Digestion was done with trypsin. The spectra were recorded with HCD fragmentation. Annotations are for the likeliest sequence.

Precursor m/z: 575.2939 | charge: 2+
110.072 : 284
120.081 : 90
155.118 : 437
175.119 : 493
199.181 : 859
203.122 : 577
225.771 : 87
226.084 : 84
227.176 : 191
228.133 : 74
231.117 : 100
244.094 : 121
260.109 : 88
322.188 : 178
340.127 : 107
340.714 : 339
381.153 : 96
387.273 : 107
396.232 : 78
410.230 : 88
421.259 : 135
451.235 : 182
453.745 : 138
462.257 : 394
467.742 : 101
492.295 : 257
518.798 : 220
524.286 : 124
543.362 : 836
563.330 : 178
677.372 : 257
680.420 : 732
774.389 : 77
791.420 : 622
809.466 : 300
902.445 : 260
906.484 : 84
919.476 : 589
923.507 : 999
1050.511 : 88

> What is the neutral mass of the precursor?
In daltons, 1148.573, from (m/z − 1.00728) × 2.

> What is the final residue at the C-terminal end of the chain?
That is arginine (R).

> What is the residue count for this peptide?
Residue count: 10.

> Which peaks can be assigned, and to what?
  175.119 y1
  322.188 y2
  421.259 y3
  492.295 y4
  563.330 y5
  677.372 y6
  791.420 y7
  919.476 y8
  1050.511 y9
  231.117 b2
  774.389 y7-NH3
  902.445 y8-NH3
  203.122 a2
  120.081 imm(F)

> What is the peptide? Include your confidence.
* VMQNNAAVFR (prob. 0.99)